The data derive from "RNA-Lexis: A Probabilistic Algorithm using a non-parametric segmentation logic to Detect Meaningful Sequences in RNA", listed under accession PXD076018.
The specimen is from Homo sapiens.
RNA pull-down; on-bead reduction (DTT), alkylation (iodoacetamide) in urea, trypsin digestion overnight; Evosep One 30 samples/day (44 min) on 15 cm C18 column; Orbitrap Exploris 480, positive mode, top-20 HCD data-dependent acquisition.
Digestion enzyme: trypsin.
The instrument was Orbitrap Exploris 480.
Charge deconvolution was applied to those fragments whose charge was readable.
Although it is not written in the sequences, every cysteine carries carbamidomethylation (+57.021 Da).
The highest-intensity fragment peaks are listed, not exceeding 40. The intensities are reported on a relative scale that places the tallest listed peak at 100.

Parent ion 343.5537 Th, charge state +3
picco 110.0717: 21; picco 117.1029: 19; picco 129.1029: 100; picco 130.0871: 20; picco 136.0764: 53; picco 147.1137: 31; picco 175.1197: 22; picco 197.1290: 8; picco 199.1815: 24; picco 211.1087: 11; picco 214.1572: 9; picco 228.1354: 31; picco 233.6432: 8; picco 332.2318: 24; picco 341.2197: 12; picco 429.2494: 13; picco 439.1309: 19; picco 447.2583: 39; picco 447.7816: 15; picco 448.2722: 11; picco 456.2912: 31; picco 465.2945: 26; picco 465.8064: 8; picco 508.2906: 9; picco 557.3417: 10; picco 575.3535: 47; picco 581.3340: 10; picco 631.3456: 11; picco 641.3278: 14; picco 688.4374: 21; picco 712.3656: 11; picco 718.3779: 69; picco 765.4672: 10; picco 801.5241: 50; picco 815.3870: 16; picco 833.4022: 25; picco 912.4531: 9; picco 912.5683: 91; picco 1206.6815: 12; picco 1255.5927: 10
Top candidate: LNIVSIGKGK
Estimated confidence: 0.85
Modifications: none
Molecular formula: C46H85N13O13
Precursor mass error: +0.3 ppm
Explained intensity: 31%
Bonds covered: 4 of 9
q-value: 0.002
Order taken from the database: L1-N2, V4-G7, K8-G9
Peak assignments: 129.1029 y1-18, 130.0871 y1-17, 147.1137 y1, 211.1087 b2-17, 228.1354 b2, 332.2318 y3, 341.2197 b3, 688.4374 y7, 801.5241 y8